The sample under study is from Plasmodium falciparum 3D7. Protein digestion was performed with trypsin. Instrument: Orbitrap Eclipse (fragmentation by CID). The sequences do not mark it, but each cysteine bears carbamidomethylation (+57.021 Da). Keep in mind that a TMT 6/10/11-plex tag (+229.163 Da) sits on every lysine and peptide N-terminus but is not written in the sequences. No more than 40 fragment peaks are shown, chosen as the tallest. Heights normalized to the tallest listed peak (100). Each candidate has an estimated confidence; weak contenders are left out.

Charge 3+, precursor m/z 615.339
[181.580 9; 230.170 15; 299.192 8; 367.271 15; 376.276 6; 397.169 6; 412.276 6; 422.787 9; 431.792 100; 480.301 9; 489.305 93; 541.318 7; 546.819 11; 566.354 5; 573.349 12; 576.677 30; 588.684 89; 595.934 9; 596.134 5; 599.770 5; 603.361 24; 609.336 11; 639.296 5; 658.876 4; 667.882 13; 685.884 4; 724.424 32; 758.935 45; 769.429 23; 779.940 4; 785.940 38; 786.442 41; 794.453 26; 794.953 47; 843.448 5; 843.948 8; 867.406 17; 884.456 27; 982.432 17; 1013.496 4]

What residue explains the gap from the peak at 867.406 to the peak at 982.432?
They sit 115.026 apart, and that matches aspartate (D) (residue mass 115.027).

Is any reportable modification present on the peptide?
Reportable modification: yes; phosphorylation on S1.

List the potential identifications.
1. S(ph)IEIDDEKK	almost certain

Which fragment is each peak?
376.276,y1 +K
367.271,y2++ +K
431.792,y3++ +E
489.305,y4++ +D
546.819,y5++ +D
603.361,y6++ +I
667.882,y7++ +E
724.424,y8++ +I
397.169,b1 +S(ph)
639.296,b3 +IE
867.406,b5 +ID
982.432,b6 +D
422.787,y3-H2O++
480.301,y4-H2O++
658.876,y7-H2O++
412.276,b2-H3PO4
541.318,b3-H3PO4
769.429,b5-H3PO4
884.456,b6-H3PO4
1013.496,b7-H3PO4
685.884,b8-H3PO4++
609.336,precursor-H2O+++
230.170,intact tag